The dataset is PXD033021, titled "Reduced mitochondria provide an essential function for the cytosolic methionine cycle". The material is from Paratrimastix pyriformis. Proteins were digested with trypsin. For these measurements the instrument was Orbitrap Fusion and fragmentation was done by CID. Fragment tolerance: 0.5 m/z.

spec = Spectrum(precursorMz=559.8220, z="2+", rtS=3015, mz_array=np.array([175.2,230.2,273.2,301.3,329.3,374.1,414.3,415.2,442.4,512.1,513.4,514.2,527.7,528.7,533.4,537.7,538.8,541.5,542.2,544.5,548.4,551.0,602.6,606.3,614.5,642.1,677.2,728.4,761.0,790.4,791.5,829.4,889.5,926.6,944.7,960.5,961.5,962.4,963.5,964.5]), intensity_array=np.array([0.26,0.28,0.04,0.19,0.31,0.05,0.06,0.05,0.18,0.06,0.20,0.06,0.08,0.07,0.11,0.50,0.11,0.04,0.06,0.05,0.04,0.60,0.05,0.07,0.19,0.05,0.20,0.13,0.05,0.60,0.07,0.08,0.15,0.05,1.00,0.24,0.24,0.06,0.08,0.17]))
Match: (tmt)-VIATNTDR [99%]
PTMs: a TMT 6/10/11-plex tag on the N-terminus
Formula: C44[13C]4H84N13[15N]O16
Precursor mass error: +0.0 ppm
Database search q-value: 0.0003
Source protein: folate gamma-glutamyl hydrolase (PAPYR_10533, A0ABQ8U8L5)
Order taken from the database: none
Fragment matches: 175.2 y1 | 606.3 y5 | 677.2 y6 | 790.4 y7 | 329.3 b1 | 442.4 b2 | 513.4 b3 | 614.5 b4 | 728.4 b5 | 829.4 b6 | 944.7 b7 | 273.2 y2-NH3 | 374.1 y3-NH3 | 926.6 b7-H2O | 301.3 a1 | 414.3 a2 | 551.0 p-H2O^2 | 791.5 y7+i